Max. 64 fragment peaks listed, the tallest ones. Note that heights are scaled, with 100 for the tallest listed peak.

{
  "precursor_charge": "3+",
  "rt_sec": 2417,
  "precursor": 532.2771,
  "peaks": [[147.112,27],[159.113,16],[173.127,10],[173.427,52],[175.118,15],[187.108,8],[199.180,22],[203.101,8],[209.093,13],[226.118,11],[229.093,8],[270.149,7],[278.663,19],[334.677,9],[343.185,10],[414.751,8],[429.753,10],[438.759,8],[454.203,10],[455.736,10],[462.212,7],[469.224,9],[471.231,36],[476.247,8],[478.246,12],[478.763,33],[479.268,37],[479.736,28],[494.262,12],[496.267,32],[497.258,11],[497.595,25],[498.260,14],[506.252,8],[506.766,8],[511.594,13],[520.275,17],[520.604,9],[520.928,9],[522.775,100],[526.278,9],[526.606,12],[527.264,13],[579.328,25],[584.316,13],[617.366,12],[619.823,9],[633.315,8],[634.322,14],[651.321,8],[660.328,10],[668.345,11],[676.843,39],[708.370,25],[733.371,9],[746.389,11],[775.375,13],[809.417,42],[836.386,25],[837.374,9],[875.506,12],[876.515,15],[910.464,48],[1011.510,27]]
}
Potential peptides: {"NKNNITTTEFREK": "99%"}
Calculated mass: 1593.8111 Da | Explained intensity: 36% | Bonds covered: 10 of 12 | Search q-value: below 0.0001
Annotated peaks:
y(1) 147.112
b(2)-NH3 226.118
b(6)-NH3++ 334.677
b(6)++ 343.185
b(4)-NH3 454.203
y(7)++ 455.736
b(4) 471.231
y(12)+++ 494.262
y(8)-H2O++ 497.258
y(8)++ 506.252
prec-H2O+++ 526.278
prec-NH3+++ 526.606
y(4) 579.328
b(5) 584.316
y(10)++ 619.823
b(6)-NH3 668.345
y(11)++ 676.843
y(5) 708.370
y(6) 809.417
y(7) 910.464
y(8) 1011.510

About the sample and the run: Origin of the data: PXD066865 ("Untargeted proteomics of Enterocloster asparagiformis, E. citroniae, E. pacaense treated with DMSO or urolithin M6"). Recorded for this sample: material: cell lysate; treatment: vehicle (DMSO); time: 4 h. Digestion was done with trypsin. Mass spectrometer used: Orbitrap Fusion.